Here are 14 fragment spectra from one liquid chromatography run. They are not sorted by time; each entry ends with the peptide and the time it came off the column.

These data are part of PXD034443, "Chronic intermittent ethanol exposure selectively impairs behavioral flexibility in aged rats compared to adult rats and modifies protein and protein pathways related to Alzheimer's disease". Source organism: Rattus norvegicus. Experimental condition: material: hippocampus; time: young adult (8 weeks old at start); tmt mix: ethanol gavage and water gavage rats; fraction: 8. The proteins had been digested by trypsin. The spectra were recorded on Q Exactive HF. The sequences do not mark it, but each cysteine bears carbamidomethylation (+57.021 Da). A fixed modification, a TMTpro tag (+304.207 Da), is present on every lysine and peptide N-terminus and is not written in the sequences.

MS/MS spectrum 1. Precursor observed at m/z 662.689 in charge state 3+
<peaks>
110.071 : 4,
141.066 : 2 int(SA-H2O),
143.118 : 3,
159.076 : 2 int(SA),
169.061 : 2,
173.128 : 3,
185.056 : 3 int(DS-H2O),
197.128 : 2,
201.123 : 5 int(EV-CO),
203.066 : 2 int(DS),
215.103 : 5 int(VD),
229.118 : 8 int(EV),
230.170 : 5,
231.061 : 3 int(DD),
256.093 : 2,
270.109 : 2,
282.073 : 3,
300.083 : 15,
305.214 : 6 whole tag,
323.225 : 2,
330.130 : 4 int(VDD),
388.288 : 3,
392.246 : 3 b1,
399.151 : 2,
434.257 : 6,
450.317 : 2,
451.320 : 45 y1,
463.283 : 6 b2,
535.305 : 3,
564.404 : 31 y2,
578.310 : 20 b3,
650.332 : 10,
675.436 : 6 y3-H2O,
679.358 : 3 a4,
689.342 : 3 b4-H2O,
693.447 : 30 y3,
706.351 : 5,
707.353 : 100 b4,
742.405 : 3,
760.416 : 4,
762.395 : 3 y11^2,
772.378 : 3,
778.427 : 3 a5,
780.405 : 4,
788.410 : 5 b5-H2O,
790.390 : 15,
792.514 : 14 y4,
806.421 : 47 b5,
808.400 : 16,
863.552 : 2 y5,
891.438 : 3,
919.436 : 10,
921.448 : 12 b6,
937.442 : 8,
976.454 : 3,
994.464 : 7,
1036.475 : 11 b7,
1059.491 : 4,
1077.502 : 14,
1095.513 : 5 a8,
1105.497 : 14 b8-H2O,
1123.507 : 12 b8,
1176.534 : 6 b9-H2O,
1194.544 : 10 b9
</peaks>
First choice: SADEVDDSAVELK [high]
Retention time: 70.3 min

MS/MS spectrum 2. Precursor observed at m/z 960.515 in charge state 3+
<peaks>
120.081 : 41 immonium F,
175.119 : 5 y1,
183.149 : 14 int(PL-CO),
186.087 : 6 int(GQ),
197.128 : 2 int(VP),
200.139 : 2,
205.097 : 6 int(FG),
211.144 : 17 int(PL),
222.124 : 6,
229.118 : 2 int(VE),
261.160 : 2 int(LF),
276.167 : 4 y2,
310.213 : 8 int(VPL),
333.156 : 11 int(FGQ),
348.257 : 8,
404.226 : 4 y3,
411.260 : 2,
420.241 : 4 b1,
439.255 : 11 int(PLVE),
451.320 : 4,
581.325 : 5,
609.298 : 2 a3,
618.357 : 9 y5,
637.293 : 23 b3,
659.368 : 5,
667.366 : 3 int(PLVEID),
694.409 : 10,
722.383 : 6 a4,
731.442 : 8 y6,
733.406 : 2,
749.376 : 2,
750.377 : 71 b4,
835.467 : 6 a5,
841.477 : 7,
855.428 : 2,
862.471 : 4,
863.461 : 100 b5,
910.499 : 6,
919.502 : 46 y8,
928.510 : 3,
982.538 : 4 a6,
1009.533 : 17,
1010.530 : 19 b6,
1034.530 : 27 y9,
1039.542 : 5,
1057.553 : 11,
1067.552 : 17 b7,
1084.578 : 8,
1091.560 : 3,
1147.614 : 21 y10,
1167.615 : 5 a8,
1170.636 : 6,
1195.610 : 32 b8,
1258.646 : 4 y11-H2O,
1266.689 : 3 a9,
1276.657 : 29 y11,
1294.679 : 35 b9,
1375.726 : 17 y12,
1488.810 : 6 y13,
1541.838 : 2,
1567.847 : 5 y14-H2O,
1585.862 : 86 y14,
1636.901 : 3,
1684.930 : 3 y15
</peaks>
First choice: DGCLLFGQVPLVEIDGMLLTQTR [high]
Retention time: 107.4 min

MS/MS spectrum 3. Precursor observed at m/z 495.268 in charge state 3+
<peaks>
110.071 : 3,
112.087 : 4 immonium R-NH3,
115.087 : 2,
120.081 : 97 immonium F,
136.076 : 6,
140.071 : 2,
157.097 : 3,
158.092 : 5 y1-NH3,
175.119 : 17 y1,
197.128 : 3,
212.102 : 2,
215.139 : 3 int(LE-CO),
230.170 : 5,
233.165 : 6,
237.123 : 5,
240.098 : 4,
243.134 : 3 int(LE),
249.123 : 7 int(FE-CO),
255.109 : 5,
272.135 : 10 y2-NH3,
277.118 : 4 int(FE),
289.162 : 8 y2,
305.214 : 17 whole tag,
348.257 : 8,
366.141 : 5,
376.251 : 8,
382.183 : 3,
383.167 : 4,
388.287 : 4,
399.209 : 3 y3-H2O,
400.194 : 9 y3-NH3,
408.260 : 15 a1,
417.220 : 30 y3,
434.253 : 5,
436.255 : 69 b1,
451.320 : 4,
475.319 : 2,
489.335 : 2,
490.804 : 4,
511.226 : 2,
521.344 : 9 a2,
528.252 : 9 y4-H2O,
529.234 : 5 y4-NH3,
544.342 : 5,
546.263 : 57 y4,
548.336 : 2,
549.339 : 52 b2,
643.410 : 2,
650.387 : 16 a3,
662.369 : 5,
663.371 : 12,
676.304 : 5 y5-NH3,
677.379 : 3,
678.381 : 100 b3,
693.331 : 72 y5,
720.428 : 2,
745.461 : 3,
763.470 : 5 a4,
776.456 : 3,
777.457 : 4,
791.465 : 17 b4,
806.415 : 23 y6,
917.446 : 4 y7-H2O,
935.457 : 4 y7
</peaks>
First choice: MLELFEQNR [high]
Retention time: 92.1 min

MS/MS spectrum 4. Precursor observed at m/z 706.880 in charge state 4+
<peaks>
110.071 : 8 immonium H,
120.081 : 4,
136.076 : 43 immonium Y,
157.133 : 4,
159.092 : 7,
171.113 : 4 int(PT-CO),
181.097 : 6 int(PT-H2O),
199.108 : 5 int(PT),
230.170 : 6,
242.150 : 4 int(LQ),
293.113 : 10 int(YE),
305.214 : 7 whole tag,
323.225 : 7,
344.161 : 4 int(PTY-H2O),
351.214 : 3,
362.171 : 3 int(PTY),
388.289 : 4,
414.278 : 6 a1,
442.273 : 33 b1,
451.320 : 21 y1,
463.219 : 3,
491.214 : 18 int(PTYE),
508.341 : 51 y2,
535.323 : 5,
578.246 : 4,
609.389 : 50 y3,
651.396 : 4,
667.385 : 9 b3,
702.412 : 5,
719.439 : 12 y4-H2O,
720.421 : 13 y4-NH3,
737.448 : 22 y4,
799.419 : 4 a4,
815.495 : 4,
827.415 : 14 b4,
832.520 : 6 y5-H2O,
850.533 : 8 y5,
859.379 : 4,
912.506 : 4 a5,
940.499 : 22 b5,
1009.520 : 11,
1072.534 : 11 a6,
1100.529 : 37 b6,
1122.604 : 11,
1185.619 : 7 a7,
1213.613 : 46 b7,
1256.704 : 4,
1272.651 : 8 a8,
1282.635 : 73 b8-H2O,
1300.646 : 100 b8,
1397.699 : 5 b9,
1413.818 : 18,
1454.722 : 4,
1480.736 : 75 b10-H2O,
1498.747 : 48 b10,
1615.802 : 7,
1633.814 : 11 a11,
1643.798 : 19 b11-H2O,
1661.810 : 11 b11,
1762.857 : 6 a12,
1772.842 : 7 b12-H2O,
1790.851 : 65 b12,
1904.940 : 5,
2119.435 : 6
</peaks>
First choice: HPQCLCLSPTYELALQTGK [high]
Retention time: 83.3 min

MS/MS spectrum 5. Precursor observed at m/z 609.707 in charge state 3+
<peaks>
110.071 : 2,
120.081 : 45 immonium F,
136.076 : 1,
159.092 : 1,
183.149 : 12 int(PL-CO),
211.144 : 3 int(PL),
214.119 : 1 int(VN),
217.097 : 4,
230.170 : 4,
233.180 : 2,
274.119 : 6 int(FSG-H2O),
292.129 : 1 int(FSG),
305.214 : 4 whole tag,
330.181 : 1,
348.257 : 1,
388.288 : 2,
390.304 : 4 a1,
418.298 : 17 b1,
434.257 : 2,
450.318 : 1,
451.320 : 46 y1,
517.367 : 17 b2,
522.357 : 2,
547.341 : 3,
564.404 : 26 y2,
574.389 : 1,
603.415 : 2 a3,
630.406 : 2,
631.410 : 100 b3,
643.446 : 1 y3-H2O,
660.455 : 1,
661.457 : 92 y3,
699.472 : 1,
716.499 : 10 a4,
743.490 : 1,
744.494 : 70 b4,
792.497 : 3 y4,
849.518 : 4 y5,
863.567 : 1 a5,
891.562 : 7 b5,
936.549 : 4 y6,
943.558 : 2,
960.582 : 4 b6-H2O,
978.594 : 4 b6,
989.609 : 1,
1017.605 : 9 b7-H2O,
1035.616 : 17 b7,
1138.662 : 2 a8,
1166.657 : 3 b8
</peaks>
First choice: LVNIFSGMPLK [high]
Retention time: 104.7 min

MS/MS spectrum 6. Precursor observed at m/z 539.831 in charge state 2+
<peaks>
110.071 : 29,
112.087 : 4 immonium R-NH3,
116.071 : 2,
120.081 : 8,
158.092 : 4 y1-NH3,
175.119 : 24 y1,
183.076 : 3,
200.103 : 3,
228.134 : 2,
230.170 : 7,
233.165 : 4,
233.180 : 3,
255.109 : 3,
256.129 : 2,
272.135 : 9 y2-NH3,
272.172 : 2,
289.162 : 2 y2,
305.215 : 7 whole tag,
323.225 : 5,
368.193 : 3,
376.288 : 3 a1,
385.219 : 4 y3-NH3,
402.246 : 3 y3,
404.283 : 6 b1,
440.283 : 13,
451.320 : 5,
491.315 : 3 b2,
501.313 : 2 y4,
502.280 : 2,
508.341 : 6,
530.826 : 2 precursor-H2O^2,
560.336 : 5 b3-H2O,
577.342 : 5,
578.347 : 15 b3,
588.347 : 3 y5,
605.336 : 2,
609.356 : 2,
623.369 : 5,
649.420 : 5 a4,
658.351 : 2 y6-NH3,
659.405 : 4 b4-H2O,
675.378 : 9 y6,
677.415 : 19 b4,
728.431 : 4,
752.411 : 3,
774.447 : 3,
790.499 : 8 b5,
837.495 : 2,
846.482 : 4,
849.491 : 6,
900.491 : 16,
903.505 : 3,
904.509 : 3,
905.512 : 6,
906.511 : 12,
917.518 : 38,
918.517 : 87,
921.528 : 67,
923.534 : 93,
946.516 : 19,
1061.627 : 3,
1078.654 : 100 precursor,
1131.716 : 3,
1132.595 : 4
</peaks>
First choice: VSSVLNR [high]
Retention time: 51.6 min

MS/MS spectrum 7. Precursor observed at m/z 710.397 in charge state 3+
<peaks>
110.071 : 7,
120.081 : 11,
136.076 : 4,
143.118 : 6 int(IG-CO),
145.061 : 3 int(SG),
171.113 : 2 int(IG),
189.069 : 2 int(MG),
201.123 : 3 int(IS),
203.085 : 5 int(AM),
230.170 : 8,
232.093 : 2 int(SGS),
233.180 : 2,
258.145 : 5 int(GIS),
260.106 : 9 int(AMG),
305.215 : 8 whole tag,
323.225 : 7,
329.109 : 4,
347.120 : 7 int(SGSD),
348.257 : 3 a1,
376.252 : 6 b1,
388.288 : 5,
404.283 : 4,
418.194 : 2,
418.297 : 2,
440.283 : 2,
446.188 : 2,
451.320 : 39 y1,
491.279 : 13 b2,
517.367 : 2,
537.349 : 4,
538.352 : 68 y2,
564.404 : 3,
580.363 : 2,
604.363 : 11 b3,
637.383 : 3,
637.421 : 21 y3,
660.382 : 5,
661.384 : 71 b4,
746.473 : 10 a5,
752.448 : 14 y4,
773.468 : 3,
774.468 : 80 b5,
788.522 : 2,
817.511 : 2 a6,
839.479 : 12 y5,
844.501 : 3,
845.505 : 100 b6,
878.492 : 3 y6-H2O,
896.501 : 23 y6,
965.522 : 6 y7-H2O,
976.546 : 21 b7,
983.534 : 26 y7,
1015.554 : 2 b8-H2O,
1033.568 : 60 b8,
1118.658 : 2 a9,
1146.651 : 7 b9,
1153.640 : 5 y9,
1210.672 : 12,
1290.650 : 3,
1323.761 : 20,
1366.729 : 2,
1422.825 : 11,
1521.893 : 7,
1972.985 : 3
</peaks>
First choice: ADIGIAMGISGSDVSK [high]
Retention time: 89.5 min

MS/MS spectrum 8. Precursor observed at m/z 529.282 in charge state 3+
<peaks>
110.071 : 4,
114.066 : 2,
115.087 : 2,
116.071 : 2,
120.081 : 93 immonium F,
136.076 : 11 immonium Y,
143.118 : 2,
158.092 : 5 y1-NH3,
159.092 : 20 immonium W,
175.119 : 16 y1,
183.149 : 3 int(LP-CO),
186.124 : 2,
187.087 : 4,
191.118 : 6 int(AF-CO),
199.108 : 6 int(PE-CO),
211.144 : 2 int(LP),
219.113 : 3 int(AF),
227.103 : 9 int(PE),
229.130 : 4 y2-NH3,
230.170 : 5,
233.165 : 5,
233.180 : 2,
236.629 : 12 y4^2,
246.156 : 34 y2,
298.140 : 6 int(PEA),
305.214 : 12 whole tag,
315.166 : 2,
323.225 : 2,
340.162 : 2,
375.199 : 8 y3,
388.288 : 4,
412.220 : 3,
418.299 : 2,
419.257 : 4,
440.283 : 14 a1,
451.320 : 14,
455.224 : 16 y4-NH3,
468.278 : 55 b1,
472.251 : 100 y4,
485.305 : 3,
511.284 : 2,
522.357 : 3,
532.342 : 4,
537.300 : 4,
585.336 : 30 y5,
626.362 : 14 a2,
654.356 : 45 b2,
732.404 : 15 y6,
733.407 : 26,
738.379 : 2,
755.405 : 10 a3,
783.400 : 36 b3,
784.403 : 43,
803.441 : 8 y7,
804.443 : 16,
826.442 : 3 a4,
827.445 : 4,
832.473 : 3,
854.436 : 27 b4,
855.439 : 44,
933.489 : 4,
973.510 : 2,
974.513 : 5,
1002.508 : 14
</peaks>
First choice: YWEAFLPEAR [high]
Retention time: 98.3 min

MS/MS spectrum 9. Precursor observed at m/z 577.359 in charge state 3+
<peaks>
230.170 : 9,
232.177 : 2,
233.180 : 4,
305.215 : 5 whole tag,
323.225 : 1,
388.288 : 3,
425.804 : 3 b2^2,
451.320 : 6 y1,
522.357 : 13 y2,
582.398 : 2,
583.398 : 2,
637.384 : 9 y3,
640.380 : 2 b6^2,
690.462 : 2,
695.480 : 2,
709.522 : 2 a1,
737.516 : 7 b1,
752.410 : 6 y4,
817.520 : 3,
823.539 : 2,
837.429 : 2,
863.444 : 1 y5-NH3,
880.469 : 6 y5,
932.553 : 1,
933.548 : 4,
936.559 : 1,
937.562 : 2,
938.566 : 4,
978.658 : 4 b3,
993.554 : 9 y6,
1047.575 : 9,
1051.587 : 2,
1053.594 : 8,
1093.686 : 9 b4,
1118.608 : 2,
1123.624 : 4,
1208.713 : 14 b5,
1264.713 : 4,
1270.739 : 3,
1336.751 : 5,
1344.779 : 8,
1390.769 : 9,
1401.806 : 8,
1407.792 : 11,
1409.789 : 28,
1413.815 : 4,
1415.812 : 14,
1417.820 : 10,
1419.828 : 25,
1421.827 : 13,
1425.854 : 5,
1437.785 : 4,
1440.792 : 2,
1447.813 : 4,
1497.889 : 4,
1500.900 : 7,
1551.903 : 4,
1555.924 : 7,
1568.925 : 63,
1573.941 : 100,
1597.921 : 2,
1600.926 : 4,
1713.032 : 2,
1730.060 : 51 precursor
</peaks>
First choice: KLQDDAK [high]
Retention time: 42.1 min

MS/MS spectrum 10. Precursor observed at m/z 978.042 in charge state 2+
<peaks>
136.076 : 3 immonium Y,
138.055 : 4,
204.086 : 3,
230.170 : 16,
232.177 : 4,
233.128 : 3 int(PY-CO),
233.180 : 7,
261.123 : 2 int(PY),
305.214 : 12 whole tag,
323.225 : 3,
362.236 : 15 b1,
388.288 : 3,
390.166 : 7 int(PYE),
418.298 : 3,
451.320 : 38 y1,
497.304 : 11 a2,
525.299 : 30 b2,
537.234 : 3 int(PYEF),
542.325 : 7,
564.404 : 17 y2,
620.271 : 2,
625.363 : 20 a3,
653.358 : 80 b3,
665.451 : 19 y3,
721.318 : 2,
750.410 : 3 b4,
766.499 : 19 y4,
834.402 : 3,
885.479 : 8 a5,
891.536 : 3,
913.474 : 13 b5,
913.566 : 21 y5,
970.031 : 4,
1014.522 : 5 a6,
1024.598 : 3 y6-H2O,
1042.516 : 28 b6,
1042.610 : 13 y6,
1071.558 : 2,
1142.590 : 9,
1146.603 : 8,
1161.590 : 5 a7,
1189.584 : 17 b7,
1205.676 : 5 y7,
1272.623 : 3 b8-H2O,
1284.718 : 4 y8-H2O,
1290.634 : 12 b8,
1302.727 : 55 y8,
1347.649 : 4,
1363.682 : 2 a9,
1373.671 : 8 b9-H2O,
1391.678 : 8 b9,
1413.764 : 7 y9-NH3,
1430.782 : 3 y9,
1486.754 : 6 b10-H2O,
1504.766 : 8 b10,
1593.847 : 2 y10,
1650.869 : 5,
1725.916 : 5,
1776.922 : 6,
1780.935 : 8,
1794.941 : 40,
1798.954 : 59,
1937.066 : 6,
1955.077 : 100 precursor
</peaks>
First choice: GYQPYEFTTLK [high]
Retention time: 84.8 min

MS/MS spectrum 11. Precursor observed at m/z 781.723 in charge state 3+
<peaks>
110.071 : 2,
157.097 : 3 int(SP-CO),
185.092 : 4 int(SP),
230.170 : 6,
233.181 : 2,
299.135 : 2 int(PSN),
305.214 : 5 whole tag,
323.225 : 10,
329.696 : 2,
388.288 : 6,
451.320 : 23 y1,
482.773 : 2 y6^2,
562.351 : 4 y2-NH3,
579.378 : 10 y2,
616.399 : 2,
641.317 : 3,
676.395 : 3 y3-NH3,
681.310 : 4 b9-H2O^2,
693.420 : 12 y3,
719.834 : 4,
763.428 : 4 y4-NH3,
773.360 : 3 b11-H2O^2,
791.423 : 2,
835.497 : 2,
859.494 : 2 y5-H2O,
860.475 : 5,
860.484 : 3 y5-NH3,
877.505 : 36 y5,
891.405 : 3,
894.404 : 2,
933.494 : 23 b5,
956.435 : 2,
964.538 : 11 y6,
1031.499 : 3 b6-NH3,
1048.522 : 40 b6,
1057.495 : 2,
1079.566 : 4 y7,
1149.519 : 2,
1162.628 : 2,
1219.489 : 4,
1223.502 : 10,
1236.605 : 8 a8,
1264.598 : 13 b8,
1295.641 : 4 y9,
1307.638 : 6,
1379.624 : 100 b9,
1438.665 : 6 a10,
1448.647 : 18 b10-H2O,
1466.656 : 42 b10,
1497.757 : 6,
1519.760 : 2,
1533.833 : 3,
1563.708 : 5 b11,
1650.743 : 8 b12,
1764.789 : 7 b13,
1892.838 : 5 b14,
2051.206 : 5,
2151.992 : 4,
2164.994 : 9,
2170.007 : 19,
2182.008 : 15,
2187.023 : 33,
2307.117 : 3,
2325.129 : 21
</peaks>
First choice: RVEEDDSEDSPSNQK [high]
Retention time: 32.0 min

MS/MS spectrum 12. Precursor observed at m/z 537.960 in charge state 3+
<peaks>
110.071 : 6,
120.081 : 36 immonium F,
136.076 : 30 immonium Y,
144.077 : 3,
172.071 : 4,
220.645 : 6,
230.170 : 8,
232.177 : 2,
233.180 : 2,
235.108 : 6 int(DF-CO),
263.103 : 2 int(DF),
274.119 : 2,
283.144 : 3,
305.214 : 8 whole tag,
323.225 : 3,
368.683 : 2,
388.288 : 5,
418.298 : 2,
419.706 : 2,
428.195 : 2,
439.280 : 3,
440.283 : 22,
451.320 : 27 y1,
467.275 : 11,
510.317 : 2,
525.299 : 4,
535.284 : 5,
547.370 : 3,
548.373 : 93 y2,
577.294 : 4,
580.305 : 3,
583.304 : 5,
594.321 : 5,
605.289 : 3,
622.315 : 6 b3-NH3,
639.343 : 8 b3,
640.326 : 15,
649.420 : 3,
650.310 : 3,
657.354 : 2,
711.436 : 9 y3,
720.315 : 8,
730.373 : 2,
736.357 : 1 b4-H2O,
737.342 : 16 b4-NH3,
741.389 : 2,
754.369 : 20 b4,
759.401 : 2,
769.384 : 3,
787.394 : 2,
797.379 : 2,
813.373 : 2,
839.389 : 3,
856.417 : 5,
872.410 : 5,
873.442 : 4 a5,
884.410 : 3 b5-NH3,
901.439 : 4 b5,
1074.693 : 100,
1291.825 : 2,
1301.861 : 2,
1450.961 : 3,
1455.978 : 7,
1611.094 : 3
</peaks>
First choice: NGYDFYPK [high]
Retention time: 58.9 min

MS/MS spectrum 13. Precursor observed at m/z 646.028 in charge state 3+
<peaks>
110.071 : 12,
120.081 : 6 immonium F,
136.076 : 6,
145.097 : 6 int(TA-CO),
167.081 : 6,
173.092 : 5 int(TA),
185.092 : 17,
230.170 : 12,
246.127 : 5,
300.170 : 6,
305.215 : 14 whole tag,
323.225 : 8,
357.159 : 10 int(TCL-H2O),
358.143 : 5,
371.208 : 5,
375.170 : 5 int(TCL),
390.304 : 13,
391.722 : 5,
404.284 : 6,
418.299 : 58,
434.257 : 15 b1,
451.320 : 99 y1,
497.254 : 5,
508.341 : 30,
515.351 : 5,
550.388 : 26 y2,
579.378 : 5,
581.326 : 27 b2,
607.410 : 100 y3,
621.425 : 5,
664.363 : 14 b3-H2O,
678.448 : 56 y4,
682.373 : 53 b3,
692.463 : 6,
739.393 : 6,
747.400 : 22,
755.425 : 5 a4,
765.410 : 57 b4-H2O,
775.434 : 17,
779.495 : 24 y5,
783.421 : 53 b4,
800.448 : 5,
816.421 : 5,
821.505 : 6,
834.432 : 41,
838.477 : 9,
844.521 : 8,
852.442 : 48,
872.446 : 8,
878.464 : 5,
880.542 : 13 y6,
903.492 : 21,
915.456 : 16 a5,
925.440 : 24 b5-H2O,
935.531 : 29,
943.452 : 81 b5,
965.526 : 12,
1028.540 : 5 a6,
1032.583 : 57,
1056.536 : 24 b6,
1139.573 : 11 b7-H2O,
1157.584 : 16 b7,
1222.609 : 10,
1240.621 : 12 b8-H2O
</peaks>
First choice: EFTTCLTTAGVK [high]
Retention time: 79.5 min

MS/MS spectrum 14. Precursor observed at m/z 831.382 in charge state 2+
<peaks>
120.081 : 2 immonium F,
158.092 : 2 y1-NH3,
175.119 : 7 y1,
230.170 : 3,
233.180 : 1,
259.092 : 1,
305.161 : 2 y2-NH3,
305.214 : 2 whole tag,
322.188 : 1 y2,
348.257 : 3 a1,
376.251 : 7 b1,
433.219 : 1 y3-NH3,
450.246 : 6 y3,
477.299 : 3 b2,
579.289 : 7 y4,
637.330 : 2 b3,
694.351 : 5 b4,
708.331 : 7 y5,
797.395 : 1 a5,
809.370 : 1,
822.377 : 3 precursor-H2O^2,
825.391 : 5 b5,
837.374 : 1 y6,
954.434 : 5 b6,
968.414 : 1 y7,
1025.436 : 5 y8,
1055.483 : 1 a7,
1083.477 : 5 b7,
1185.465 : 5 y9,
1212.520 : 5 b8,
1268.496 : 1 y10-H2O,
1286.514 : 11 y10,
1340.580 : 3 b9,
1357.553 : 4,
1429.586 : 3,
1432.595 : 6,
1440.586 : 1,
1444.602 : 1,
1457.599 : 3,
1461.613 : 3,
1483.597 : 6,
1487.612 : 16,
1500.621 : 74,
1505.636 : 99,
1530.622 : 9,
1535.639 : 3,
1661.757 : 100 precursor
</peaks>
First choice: ATCGMEEEQFR [high]
Retention time: 49.0 min